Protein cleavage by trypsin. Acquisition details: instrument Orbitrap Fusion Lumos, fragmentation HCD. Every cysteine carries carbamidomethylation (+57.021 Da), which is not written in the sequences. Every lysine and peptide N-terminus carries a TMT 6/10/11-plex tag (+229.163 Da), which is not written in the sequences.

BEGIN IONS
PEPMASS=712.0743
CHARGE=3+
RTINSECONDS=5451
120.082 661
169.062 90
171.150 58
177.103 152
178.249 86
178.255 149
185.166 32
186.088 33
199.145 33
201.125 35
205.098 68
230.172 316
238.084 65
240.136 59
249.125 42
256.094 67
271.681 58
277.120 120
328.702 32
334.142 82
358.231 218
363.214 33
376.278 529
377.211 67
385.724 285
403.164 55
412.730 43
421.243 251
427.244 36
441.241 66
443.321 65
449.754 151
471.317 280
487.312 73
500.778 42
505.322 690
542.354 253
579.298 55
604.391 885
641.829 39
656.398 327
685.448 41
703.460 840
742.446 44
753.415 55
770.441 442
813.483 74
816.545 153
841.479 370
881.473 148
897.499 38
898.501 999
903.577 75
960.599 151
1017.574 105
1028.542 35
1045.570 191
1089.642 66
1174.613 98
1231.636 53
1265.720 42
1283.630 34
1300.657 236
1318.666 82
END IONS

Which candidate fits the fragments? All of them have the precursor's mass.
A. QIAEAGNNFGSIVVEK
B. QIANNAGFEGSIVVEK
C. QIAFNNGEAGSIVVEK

Result: B, QIANNAGFEGSIVVEK. b and y ion matches: 13 for A, 19 for B and 13 for C.

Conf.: 0.99
Fragment annotation: immonium F = 120.082, internal-VV-28 = 171.150, internal-GF-28 = 177.103, internal-AN = 186.088, internal-VV = 199.145, internal-SI = 201.125, internal-GF = 205.098, intact tag = 230.172, internal-FE-28 = 249.125, internal-FE = 277.120, internal-GFE = 334.142, b(1) = 358.231, y(1) = 376.278, a(2) = 443.321, b(2) = 471.317, y(2)-18 = 487.312, y(2) = 505.322, b(3) = 542.354, y(3) = 604.391, b(4) = 656.398, y(4)-18 = 685.448, y(4) = 703.460, a(5) = 742.446, b(5)-17 = 753.415, b(5) = 770.441, a(6) = 813.483, y(5) = 816.545, b(6) = 841.479, b(7)-17 = 881.473, b(7) = 898.501, y(6) = 903.577, y(7) = 960.599, a(8) = 1017.574, b(8)-17 = 1028.542, b(8) = 1045.570, y(8) = 1089.642, b(9) = 1174.613, b(10) = 1231.636, b(11)-18 = 1300.657, b(11) = 1318.666